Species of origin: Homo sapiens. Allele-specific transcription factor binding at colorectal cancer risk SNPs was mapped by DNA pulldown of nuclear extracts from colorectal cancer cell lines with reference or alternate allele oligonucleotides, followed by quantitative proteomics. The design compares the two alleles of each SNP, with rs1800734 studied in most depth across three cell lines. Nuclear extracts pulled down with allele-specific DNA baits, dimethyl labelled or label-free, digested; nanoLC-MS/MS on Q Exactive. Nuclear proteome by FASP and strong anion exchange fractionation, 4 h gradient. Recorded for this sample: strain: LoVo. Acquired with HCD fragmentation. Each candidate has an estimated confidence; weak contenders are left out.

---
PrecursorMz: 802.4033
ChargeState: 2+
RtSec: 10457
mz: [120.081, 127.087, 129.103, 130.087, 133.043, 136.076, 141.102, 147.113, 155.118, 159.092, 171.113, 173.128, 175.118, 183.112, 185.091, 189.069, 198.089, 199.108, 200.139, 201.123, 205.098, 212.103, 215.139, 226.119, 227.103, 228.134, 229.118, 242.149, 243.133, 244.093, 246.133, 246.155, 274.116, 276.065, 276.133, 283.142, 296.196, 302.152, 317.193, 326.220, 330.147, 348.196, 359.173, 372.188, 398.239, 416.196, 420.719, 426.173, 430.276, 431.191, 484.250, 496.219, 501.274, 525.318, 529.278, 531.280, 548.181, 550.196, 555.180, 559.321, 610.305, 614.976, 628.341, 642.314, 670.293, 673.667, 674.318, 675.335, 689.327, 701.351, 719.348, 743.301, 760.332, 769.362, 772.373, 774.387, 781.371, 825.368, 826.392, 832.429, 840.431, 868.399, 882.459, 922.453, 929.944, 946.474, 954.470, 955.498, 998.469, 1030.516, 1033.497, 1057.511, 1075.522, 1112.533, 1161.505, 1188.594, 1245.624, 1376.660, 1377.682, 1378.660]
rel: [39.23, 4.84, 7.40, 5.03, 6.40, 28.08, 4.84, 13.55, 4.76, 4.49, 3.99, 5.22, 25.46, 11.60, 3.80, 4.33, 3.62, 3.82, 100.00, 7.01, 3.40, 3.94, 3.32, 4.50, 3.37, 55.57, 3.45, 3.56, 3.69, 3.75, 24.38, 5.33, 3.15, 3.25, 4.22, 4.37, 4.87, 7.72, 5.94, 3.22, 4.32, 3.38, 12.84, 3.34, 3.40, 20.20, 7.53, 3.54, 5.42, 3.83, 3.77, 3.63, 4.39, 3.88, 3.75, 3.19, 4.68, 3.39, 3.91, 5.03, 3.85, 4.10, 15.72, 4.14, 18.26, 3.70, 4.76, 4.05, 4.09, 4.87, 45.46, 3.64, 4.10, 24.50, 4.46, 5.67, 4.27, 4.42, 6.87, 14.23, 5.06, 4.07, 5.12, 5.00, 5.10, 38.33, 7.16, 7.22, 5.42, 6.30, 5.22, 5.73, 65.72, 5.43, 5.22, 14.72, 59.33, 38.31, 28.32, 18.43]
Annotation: 175.118 (y1 +R) | 246.155 (y2 +A) | 317.193 (y3 +A) | 430.276 (y4 +L) | 559.321 (y5 +E) | 719.348 (y6 +C[+57.0215]) | 832.429 (y7 +I) | 946.474 (y8 +N) | 1075.522 (y9 +E) | 1188.594 (y10 +I) | 1245.624 (y11 +G) | 1376.660 (y12 +M) | 228.134 (b2 +NI) | 359.173 (b3 +M) | 416.196 (b4 +G) | 529.278 (b5 +I) | 772.373 (b7 +EN) | 1057.511 (y9-H2O) | 200.139 (a2) | 171.113 (int GI) | 189.069 (int MG) | 215.139 (int IE-CO) | 243.133 (int IE) | 244.093 (int EN) | 302.152 (int IMG) | 133.043 (immonium C(cam))
Shortlist: {"NIMGIENIC[+57.0215]ELAAR": 0.99}
PTMs: carbamidomethylation on C9
Elemental formula: C66H114N20O22S2
Calculated mass: 1602.7858 Da
Error: +3.9 ppm
Intensity explained: 52%
Observed mass: 1602.792 Da
Order not fixed by the main ion series: N1-I2